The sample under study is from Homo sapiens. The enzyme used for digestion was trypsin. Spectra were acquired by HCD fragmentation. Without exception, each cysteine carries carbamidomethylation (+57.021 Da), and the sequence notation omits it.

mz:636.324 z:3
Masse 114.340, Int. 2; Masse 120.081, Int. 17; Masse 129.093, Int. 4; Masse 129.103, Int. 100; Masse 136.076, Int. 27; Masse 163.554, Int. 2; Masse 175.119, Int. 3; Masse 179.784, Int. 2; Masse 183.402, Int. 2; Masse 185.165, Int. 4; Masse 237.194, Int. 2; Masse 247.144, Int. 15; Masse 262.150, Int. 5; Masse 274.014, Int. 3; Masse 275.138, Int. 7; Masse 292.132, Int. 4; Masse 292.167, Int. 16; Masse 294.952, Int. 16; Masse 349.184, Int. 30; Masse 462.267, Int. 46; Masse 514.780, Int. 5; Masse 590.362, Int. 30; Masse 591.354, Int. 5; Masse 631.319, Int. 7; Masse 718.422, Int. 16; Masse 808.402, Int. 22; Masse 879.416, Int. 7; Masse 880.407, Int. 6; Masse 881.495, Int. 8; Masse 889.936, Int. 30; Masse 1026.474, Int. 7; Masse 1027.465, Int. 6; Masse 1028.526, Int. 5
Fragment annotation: y1 +R = 175.12; y2 +S = 262.15; y3 +S = 349.18; y4 +L = 462.27; y5 +K = 590.36; y6 +Q = 718.42; y7 +Y = 881.50; y8++ +F = 514.78; y13++ = 808.40; y14++ +Y = 889.94; b2 +KY = 292.17; b7 = 879.42; b8 +F = 1026.47; b2-NH3 = 275.14; internal-YQ = 292.13; immonium F = 120.08; immonium Y = 136.08
Suggested sequence: KYSEIEEFYQKLSSR, probability 0.99
Calculated mass: 1905.9472 Da; Explained intensity: 61%; Residues whose order the peaks leave open: S3-E7